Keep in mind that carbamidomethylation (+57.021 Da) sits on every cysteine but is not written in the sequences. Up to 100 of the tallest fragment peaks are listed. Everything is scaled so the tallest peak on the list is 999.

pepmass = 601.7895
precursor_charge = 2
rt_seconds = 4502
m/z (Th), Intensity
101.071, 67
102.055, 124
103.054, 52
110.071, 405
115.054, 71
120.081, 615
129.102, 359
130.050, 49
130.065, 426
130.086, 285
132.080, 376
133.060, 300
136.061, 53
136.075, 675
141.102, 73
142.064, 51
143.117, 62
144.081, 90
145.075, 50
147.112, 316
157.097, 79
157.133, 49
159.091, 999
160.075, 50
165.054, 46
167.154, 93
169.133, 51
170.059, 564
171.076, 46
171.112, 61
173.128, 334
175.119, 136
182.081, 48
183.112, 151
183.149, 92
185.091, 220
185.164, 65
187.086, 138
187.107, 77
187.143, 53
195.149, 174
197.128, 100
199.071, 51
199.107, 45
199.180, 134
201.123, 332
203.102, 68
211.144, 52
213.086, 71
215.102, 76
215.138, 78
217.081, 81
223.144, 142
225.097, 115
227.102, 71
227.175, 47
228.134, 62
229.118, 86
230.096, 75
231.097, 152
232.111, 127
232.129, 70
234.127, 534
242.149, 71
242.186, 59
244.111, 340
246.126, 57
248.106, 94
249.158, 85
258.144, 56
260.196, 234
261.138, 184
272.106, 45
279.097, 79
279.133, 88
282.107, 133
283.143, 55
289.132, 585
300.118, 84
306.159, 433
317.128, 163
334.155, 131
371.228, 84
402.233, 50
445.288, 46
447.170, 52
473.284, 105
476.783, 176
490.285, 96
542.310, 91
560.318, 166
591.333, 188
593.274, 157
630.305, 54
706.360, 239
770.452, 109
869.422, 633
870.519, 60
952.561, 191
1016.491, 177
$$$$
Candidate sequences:
* WFYDTTELK, 99%
Elemental formula: C58H79N11O17; Monoisotopic mass: 1201.5655 Da; Mass error: -0.9 ppm; Intensity explained: 36%; Protein match: BMA-DIM-1 (bma-dim-1, A0A0K0J5A2); Residues: 39-47; Protein's organism: Brugia malayi; Order taken from the database: T6-E7
Fragment assignments:
- y1, 147.112
- y2, 260.196
- y4, 490.285
- y5, 591.333
- y6, 706.360
- y7, 869.422
- y8, 1016.491
- b2, 334.155
- y1-H2O, 129.102
- y1-NH3, 130.086
- y2-H2O, 242.186
- y3-H2O, 371.228
- a2, 306.159
- prec-NH3++, 593.274
- internal DTTE, 447.170
- Imm-E, 102.055
- Imm-F, 120.081
- Imm-Y, 136.075
- Imm-W, 159.091

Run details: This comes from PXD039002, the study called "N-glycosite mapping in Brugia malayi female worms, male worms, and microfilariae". The sample material stems from Brugia malayi. The study maps N-linked glycosylation sites across the proteome of the filarial parasite Brugia malayi at three host stages: adult female worms, adult male worms and microfilariae. Tryptic peptides were deglycosylated with PNGase F in 18O water, either without enrichment (total) or after Fbs1-GYR enrichment of N-glycopeptides. Each stage sample was a pooled lysate analysed in technical triplicate. Recorded for this sample: material: microfilariae; time: microfilariae; treatment: PNGase F deglycosylation in 18O water; extract: total tryptic peptides (no enrichment). Protein cleavage by trypsin. The instrument in this experiment was Q Exactive; ions were fragmented by HCD.